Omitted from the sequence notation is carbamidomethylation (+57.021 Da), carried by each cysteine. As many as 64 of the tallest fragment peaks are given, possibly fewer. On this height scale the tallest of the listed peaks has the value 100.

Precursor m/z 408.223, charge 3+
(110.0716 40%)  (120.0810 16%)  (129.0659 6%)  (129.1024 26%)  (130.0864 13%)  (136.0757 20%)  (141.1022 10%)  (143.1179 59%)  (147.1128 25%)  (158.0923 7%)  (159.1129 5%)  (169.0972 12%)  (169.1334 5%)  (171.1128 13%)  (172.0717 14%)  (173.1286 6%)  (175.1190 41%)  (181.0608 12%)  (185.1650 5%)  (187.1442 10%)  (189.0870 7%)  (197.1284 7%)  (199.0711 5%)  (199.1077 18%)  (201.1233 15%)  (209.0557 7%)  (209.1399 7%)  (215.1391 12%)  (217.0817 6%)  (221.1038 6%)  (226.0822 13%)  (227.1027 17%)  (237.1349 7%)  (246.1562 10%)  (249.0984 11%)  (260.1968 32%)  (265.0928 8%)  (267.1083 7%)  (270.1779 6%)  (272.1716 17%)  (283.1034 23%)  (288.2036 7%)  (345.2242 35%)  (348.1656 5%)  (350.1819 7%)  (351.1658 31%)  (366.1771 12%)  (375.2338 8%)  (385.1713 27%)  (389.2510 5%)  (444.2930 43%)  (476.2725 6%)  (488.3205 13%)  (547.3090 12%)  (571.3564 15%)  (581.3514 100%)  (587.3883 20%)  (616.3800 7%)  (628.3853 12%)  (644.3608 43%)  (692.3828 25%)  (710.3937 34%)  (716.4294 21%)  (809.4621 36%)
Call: ENGIVEHVVAR
Match confidence: very high, 99%
Close rivals: n/a
Mods: none | Formula: C52H87N17O17 | Theoretical neutral mass: 1221.6466 Da | Explained intensity: 39% | Cleavages seen: 8 of 10 | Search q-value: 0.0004
Peak annotations:
(110.0716 40%)[Imm-H]  (120.0810 16%)[?]  (129.0659 6%)[?]  (129.1024 26%)[?]  (130.0864 13%)[?]  (136.0757 20%)[?]  (141.1022 10%)[?]  (143.1179 59%)[?]  (147.1128 25%)[?]  (158.0923 7%)[y1-NH3]  (159.1129 5%)[?]  (169.0972 12%)[?]  (169.1334 5%)[?]  (171.1128 13%)[?]  (172.0717 14%)[?]  (173.1286 6%)[?]  (175.1190 41%)[y1]  (181.0608 12%)[?]  (185.1650 5%)[?]  (187.1442 10%)[?]  (189.0870 7%)[?]  (197.1284 7%)[?]  (199.0711 5%)[?]  (199.1077 18%)[?]  (201.1233 15%)[?]  (209.0557 7%)[?]  (209.1399 7%)[?]  (215.1391 12%)[?]  (217.0817 6%)[?]  (221.1038 6%)[?]  (226.0822 13%)[b2-H2O]  (227.1027 17%)[?]  (237.1349 7%)[?]  (246.1562 10%)[y2]  (249.0984 11%)[?]  (260.1968 32%)[?]  (265.0928 8%)[?]  (267.1083 7%)[?]  (270.1779 6%)[?]  (272.1716 17%)[?]  (283.1034 23%)[b3-H2O]  (288.2036 7%)[?]  (345.2242 35%)[y3]  (348.1656 5%)[int VEH-H2O]  (350.1819 7%)[?]  (351.1658 31%)[?]  (366.1771 12%)[int VEH]  (375.2338 8%)[?]  (385.1713 27%)[?]  (389.2510 5%)[?]  (444.2930 43%)[y4]  (476.2725 6%)[?]  (488.3205 13%)[?]  (547.3090 12%)[y10²⁺]  (571.3564 15%)[?]  (581.3514 100%)[y5]  (587.3883 20%)[?]  (616.3800 7%)[?]  (628.3853 12%)[?]  (644.3608 43%)[?]  (692.3828 25%)[y6-H2O]  (710.3937 34%)[y6]  (716.4294 21%)[?]  (809.4621 36%)[y7]

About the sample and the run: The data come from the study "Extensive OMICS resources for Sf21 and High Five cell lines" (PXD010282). Organisms in this study: Spodoptera frugiperda and Trichoplusia ni. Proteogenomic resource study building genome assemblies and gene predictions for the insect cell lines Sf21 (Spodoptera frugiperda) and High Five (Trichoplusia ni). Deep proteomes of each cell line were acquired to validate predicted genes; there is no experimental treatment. Sample conditions: strain: Sf21; material: cells; extract: tryptic peptides, high pH reversed-phase prefractionated; method: MaxQuant Andromeda peak list, HCD FTMS. Protease used: trypsin. Peaks come from MaxQuant's processed lists, in which most multiply charged fragments are given as 1+.